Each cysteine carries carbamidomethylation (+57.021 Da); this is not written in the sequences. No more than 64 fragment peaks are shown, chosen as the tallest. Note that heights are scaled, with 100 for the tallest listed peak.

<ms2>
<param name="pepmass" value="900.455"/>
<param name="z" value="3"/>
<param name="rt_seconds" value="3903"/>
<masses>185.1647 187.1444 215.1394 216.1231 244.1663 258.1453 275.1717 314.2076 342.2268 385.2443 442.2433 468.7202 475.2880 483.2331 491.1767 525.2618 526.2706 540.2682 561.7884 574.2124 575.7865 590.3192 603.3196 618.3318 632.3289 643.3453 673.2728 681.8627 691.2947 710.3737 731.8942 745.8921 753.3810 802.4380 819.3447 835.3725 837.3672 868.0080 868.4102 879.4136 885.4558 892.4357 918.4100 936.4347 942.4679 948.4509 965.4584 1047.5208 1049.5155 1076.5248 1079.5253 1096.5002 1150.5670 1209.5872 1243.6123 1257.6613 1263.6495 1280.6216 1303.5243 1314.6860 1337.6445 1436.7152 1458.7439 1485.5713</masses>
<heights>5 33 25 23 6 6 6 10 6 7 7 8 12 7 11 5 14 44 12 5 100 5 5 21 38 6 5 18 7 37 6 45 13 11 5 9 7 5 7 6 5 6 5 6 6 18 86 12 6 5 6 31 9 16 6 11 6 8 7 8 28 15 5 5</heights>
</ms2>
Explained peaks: y2 275.1717; y4 475.2880; y5 590.3192; y6 753.3810; y7 868.4102; y8 965.4584; y8^2 483.2331; y9 1096.5002; y10 1209.5872; y11 1280.6216; y12 1337.6445; y13 1436.7152; y20^2 1076.5248; b2 215.1394; b3 314.2076; b4 385.2443; b8 885.4558; b9 942.4679; b10 1079.5253; b10^2 540.2682; b11 1150.5670; b11^2 575.7865; b12 1263.6495; b12^2 632.3289; b13^2 681.8627; b14^2 710.3737; b15^2 745.8921; b16^2 802.4380; y2-17 258.1453; a2 187.1444; int PDYD 491.1767; int PDYDTV 691.2947
Best candidate: TIVAYHEAGHAIVGALMPDYDTVQK, 99%
Modified residues: none
Chemical formula: C121H187N31O37S
Monoisotopic mass: 2698.3425 Da
Explained intensity: 72%
Backbone bonds with an ion: 19 of 24
Precursor neutral mass: 2698.343 Da
Residues the ladder does not order: T1-I2, H6-A8, T22-V23, Q24-K25

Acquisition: The origin of the sample is Ectocarpus siliculosus. Digestion: trypsin. Acquisition details: instrument Q Exactive HF-X, fragmentation HCD.